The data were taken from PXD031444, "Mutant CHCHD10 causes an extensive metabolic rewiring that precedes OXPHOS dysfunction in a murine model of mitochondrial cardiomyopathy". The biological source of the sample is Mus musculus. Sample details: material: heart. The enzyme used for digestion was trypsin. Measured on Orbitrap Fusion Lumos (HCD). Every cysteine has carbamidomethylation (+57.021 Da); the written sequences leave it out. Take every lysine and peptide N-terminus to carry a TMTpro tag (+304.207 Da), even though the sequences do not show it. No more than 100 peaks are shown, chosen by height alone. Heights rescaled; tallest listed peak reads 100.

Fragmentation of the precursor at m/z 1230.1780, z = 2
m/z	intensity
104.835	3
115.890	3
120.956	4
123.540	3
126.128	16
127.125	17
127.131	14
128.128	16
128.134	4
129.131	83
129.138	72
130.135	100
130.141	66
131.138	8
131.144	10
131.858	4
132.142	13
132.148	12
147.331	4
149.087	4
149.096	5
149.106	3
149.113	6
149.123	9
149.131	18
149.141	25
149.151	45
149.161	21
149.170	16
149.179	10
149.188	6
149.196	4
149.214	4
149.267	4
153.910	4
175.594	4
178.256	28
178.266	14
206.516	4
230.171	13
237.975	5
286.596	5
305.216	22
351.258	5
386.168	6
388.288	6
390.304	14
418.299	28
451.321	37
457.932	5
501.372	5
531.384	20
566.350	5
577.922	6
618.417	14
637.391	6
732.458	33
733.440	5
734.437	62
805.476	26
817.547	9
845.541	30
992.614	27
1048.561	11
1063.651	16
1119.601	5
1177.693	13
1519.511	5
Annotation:
* 451.32 = y(1)
* 566.35 = y(2)
* 637.39 = y(3)
* 734.44 = y(4)
* 805.48 = y(5)
* 1048.56 = y(8)
* 1119.60 = y(9)
* 418.30 = b(1)
* 531.38 = b(2)
* 618.42 = b(3)
* 732.46 = b(4)
* 845.54 = b(5)
* 992.61 = b(6)
* 1063.65 = b(7)
* 1177.69 = b(8)
* 390.30 = a(1)
* 817.55 = a(5)
* 305.22 = cleaved tag
* 126.13 = reporter ion
* 127.13 = reporter ion
* 127.13 = reporter ion
* 128.13 = reporter ion
* 128.13 = reporter ion
* 129.13 = reporter ion
* 129.14 = reporter ion
* 130.14 = reporter ion
* 130.14 = reporter ion
* 131.14 = reporter ion
* 131.14 = reporter ion
* 132.14 = reporter ion
* 132.15 = reporter ion
Suggested sequence: LLSNLFANYAGADAPADK, near certain
Formula: C99[13C]14H177N23[15N]4O33; Calculated mass: 2458.3353 Da; Error: +2.5 ppm; Explained intensity: 71%; Bond coverage: 15 of 17; Protein: Myosin-7 (Myh7, Q91Z83); Protein positions: 616-633; Species: Mus musculus; Measured neutral mass: 2458.341 Da; Residues the ladder does not order: G11-D13